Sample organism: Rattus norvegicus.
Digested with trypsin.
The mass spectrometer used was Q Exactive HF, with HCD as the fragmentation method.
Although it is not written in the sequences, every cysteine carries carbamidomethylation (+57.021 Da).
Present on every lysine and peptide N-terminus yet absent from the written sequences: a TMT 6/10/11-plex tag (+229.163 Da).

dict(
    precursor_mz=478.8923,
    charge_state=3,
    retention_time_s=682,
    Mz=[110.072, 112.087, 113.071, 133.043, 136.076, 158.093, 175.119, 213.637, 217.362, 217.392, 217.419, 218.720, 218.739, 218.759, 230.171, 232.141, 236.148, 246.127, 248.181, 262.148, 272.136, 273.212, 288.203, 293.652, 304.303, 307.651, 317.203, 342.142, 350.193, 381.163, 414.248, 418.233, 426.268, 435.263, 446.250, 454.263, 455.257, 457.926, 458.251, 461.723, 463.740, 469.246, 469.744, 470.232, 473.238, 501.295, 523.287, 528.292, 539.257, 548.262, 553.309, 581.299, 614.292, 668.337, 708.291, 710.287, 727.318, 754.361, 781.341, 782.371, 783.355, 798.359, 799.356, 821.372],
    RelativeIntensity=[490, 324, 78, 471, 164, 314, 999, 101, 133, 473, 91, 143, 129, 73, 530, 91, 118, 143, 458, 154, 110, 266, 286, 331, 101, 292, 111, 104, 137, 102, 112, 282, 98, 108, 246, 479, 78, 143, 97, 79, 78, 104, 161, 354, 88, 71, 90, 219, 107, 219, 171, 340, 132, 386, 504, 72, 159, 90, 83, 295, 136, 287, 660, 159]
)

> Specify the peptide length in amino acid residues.
Number of residues: 9.

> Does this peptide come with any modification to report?
No modification to report.

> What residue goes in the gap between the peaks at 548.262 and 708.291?
The spacing comes out at 160.029. That corresponds to cysteine (C) with carbamidomethylation, residue mass 160.031.

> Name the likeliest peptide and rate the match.
SHCICMNQR
Confidence in the match: 98%

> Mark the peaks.
immonium H 110.072
immonium R-NH3 112.087
immonium C(cam) 133.043
y1-NH3 158.093
y1 175.119
whole tag 230.171
b3++ 307.651
b1 317.203
a2 426.268
b2 454.263
y4 548.262
b3 614.292
y5 708.291
y6 821.372

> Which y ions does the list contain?
y1, y4, y5 and y6.

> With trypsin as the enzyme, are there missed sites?
Count: 0.